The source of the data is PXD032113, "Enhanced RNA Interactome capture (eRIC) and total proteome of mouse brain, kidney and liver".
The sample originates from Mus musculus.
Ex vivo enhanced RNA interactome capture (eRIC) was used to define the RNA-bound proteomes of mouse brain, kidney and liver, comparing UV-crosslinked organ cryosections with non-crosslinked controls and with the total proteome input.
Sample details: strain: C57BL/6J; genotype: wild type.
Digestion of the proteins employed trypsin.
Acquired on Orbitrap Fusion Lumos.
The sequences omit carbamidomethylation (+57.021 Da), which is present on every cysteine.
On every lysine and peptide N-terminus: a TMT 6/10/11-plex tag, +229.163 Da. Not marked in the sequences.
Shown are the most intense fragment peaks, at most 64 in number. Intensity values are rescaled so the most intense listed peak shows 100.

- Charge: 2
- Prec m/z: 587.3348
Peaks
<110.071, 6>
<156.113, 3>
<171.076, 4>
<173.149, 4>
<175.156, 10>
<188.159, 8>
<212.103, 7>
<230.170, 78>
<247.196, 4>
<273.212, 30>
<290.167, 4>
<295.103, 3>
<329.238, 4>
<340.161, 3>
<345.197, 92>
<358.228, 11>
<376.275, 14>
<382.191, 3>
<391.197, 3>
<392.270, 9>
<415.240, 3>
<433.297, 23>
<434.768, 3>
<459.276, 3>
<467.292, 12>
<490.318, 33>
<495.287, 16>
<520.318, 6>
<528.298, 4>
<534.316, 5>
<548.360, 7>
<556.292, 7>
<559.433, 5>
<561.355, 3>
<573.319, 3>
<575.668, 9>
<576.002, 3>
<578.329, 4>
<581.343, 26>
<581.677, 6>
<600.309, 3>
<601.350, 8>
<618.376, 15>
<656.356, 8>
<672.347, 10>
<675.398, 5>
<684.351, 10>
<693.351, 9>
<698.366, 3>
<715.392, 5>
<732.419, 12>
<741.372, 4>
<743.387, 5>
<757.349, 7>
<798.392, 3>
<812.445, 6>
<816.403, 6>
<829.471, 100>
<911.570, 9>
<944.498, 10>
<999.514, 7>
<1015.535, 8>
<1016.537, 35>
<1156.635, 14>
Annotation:
ion	m/z
y1 +K	376.275
y2 +G	433.297
y3 +G	490.318
y4 +Q	618.376
y5 +N	732.419
y6 +P	829.471
y6++	415.240
b1 +D	345.197
b3 +PN	556.292
b4 +Q	684.351
b5 +G	741.372
b6 +G	798.392
y4-NH3	601.350
y5-NH3	715.392
y6-NH3	812.445
a3	528.298
a4	656.356
prec-H2O++	578.329
internal PN	212.103
internal PNQ	340.161
cleaved tag	230.170
Best candidate: DPNQGGK (confidence 99%)
Chemical formula: C44[13C]8H86N12[15N]2O16
Theoretical neutral mass: 1172.6555 Da
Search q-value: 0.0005
Measured neutral mass: 1172.655 Da